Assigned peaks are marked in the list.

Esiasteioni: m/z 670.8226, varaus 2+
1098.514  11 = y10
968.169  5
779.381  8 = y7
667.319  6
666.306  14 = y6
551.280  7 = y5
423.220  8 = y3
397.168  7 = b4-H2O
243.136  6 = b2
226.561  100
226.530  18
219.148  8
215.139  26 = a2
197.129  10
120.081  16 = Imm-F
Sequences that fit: {"ELGDFIDGAFEK": "fairly confident"}
Molecular formula: C61H89N13O21
Calculated mass: 1339.6296 Da
Explained intensity: 41%
Backbone bonds with an ion: 5 of 11
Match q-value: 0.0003
Precursor neutral mass: 1339.631 Da
Stretches of unproven order: E1-L2, G3-F5, G8-A9, F10-K12

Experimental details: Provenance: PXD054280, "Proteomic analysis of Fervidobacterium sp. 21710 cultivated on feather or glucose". Recorded for this sample: organism: Fervidobacterium sp; strain: DSM 21710; genome: CP126500. Protein digestion was performed with trypsin. Source instrument: Orbitrap Exploris 480.